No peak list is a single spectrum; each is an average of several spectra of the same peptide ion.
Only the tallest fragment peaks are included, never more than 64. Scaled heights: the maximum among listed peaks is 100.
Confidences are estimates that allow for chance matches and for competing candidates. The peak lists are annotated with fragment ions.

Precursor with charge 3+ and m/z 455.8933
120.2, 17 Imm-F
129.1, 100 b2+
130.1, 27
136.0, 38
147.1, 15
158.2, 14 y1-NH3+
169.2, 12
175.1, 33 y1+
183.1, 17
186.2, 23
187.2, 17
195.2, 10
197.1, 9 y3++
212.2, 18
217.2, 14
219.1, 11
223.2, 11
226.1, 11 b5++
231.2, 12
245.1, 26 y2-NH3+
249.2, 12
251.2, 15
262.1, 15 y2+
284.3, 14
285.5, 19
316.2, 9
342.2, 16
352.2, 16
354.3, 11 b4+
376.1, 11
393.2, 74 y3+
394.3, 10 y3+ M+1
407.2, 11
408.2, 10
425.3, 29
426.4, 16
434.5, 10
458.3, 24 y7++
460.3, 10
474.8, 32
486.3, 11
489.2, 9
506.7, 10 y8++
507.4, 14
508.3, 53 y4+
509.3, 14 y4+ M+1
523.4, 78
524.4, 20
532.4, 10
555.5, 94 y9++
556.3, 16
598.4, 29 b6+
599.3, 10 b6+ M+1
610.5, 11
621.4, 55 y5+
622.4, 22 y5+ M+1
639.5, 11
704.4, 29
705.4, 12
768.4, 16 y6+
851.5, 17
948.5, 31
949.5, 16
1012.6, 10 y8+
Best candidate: AGKPPFM(ox)LDMSR
Assignment confidence: 99%
Mods: oxidation on M7; Intensity explained: 47%; Backbone bonds with an ion: 10 of 11

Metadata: The specimen is from Zea mays. Fragmentation: HCD. MS2 resolution: low (0.5 m/z tolerance).